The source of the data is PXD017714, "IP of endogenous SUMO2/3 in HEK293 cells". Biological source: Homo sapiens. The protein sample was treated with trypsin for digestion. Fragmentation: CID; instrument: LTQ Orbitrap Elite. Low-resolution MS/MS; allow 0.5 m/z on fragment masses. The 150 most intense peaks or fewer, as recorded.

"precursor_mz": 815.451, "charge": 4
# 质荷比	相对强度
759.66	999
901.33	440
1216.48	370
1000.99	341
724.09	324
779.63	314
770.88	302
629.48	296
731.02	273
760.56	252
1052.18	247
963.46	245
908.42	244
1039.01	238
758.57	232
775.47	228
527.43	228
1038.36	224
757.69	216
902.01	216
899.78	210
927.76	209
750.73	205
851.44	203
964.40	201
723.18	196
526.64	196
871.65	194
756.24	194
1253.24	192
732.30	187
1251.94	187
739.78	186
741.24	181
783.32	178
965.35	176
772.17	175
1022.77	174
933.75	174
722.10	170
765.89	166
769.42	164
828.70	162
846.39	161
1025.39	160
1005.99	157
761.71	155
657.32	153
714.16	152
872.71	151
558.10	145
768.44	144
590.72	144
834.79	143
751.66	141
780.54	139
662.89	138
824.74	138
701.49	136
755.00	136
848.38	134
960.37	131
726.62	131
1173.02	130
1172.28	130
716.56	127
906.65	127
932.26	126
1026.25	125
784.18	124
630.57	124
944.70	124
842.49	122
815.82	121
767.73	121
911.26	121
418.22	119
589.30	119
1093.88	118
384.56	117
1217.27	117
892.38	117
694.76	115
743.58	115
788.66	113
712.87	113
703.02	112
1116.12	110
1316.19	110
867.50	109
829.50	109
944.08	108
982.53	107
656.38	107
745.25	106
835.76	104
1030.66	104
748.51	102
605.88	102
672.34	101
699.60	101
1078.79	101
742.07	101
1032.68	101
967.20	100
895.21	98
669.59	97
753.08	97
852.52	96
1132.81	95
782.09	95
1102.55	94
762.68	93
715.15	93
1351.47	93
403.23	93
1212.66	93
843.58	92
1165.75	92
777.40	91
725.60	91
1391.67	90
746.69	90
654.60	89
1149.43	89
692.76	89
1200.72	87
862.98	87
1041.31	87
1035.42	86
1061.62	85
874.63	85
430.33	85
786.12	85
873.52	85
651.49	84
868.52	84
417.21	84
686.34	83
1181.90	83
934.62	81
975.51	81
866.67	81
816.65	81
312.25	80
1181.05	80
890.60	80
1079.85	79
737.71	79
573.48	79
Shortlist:
#1 KDVLFSQLVETALLALGYSHSSAAQAQGIIK [high, 99%]
Chemical formula: C147H240N38O45
Protein: DNA-binding protein SATB2 (SATB2, Q9UPW6)
Residues: 89-119
Taxon: Homo sapiens
Residues whose order the peaks leave open: K1-V9, E10-L13, A15-L16, G17-S19, G28-K31
Annotated peaks: y15++ (759.66) | b26+++ (901.33) | b23++ (1216.48) | b14++ (779.63) | y6+ (629.48) | y18++ (908.42) | y7+ (757.69) | y9+ (899.78) | b24++ (1251.94) | y8+ (828.70) | b19++ (1025.39) | y6+ M+1 (630.57) | b20++ (1093.88) | b9+ (1030.66) | b26++ (1351.47) | y4+ (430.33) | b22++ (1181.05)